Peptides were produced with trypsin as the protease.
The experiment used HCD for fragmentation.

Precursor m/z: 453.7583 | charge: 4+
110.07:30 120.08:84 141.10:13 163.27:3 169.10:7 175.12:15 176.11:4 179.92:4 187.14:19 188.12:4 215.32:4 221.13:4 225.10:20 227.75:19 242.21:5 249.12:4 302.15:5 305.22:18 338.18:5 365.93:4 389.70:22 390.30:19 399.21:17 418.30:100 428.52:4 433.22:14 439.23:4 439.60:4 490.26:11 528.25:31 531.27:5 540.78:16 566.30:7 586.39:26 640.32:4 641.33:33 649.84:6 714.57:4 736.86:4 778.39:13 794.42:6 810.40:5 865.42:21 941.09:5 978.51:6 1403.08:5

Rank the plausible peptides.
1. (+304.21)-LPAFTLSHLESHR 99%

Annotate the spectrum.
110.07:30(imm H) 120.08:84(imm F) 141.10:13(int(PA-CO)) 163.27:3(?) 169.10:7(int(PA)) 175.12:15(y1) 176.11:4(?) 179.92:4(?) 187.14:19(?) 188.12:4(?) 215.32:4(?) 221.13:4(int(FT-CO)) 225.10:20(int(SH)) 227.75:19(?) 242.21:5(?) 249.12:4(int(FT)) 302.15:5(?) 305.22:18(whole tag) 338.18:5(int(LSH)) 365.93:4(?) 389.70:22(y6²⁺) 390.30:19(a1) 399.21:17(y3) 418.30:100(b1) 428.52:4(?) 433.22:14(y7²⁺) 439.23:4(int(TLSH)) 439.60:4(?) 490.26:11(?) 528.25:31(y4) 531.27:5(y9-H2O²⁺) 540.78:16(?) 566.30:7(?) 586.39:26(b3) 640.32:4(y11-H2O²⁺) 641.33:33(y5) 649.84:6(?) 714.57:4(?) 736.86:4(?) 778.39:13(y6) 794.42:6(?) 810.40:5(?) 865.42:21(y7) 941.09:5(?) 978.51:6(y8) 1403.08:5(?)

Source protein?
BOS complex subunit NCLN (NCLN, Q969V3), residues 380 to 392.